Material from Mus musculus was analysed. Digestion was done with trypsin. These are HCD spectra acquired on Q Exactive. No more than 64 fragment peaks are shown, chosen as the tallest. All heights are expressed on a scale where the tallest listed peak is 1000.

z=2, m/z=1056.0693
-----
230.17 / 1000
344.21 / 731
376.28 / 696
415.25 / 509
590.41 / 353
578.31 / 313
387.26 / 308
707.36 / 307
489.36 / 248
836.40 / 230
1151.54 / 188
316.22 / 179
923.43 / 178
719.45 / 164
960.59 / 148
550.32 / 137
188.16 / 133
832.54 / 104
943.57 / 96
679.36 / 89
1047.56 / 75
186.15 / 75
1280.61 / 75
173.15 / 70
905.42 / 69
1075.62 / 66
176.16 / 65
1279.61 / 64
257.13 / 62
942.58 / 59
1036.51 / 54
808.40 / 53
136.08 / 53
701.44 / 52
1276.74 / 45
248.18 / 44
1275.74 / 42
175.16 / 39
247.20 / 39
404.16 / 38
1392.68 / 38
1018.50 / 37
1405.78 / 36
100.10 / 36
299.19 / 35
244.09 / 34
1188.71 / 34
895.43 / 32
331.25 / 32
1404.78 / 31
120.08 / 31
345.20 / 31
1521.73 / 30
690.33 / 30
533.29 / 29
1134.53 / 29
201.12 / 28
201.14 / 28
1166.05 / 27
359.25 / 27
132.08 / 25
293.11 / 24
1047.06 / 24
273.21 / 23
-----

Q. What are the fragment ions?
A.
imm Y 136.08
SL internal 201.12
whole tag 230.17
DQ internal 244.09
YE internal 293.11
a1 316.22
b1 344.21
y1-NH3 359.25
y1 376.28
a2 387.26
b2 415.25
y2 489.36
a3 550.32
b3 578.31
y3 590.41
a4 679.36
b4-NH3 690.33
y4-H2O 701.44
b4 707.36
y4 719.45
a5 808.40
y5 832.54
b5 836.40
a6 895.43
b6-H2O 905.42
b6 923.43
y6-H2O 942.58
y6-NH3 943.57
y6 960.59
b7-H2O 1018.50
b7 1036.51
precursor-H2O++ 1047.06
precursor-NH3++ 1047.56
y7 1075.62
b8 1151.54
y8 1188.71
y9 1275.74
y9 isotope 1276.74
b9 1279.61
b9 isotope 1280.61
b10 1392.68
y10 1404.78
y10 isotope 1405.78
b11 1521.73

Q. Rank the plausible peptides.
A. {"(tmt)-NAYEESLDQLETLK(tmt)": "confident, 99%"}

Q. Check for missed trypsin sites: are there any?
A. No.

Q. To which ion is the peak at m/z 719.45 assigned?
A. m/z 719.45 is assigned as y4, that is, the last 4 residues (ETLK), charge 1+.